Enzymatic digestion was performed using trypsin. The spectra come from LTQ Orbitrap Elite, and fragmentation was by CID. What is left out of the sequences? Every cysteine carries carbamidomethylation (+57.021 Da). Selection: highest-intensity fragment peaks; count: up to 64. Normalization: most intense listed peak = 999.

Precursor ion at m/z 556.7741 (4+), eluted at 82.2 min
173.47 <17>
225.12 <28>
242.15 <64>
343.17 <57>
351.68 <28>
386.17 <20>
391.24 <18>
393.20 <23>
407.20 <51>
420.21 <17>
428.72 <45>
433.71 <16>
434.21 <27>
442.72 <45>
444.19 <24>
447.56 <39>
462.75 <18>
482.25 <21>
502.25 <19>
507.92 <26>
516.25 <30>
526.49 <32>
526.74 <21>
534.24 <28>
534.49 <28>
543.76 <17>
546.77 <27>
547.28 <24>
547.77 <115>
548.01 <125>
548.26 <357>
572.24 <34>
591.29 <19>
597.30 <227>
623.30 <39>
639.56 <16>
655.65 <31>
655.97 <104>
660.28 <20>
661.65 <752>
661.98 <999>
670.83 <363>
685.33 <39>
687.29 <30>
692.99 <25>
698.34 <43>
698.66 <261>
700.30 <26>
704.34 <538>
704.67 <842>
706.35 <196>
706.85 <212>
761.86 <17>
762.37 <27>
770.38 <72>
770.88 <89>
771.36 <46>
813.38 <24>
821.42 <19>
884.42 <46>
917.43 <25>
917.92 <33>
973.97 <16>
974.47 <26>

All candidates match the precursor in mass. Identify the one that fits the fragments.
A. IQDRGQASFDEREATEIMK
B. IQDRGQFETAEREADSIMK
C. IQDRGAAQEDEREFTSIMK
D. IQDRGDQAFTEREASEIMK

IQDRGDQAFTEREASEIMK, labeled D.

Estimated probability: 99%
What each peak is:
y3: 391.24
y8(2+): 482.25
y9(2+): 546.77
y10(2+): 597.30
y11(2+): 670.83
y11(3+): 447.56
y12(2+): 706.35
y13(2+): 770.38
y16(3+): 623.30
y17(3+): 661.65
y18(3+): 704.34
b2: 242.15
b6: 685.33
b6(2+): 343.17
b7: 813.38
b7(2+): 407.20
b8: 884.42
b8(2+): 442.72
b9(2+): 516.25
b16(2+): 917.43
b17(2+): 973.97
y13-NH3(2+): 761.86
b2-NH3: 225.12
b8-H2O(2+): 433.71
b8-NH3(2+): 434.21
int DRGD: 444.19
y17(3+) 13C: 661.98
y18(3+) 13C: 704.67
y12(2+) 13C: 706.85
y13-NH3(2+) 13C: 762.37
y13(2+) 13C: 770.88
b16(2+) 13C: 917.92
b17(2+) 13C: 974.47